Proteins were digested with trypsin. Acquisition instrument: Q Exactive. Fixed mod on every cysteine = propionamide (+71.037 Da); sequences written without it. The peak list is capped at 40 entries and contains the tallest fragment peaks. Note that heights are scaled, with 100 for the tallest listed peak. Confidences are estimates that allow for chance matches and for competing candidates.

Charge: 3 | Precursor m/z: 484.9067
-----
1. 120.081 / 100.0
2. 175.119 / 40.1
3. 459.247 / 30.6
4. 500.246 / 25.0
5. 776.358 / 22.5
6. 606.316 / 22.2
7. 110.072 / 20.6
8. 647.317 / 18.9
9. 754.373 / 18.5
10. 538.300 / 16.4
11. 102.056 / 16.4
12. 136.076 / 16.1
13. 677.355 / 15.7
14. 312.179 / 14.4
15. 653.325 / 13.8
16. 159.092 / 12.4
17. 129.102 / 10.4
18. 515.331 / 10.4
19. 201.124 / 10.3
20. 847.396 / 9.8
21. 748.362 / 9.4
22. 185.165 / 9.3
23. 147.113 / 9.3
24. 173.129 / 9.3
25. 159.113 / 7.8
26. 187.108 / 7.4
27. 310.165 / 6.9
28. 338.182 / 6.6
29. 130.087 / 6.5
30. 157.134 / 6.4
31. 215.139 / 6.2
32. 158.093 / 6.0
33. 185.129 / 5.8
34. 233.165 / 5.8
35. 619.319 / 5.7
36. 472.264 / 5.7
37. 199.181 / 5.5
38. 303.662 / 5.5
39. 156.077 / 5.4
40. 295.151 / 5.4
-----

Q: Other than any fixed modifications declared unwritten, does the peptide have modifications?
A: The answer is no.

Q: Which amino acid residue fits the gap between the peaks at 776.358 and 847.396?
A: The residue matching the gap of 71.038 is alanine (A), residue mass 71.037.

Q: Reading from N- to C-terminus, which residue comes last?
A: The residue is arginine (R).

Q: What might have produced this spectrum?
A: VRDEFEAFFHR
Certainty: 0.99
Close rivals: none

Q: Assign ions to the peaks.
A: 120.081 -> b2-NH3++, 175.119 -> y1, 459.247 -> y3, 500.246 -> b4, 776.358 -> b6, 606.316 -> y4, 110.072 -> Imm-H, 647.317 -> b5, 102.056 -> Imm-E, 677.355 -> y5, 312.179 -> y2, 847.396 -> b7, 748.362 -> a6, 158.093 -> y1-NH3, 619.319 -> a5, 303.662 -> y4++, 295.151 -> y2-NH3

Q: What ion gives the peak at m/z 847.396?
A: The signal at m/z 847.396 is annotated b7: the first 7 residues (VRDEFEA), charge 1+.

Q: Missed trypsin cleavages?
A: 1 skipped, after R2.

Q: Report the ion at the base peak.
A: What appears at m/z 120.081 is b2-NH3++, namely the first 2 residues (VR), charge 2+ after loss of ammonia.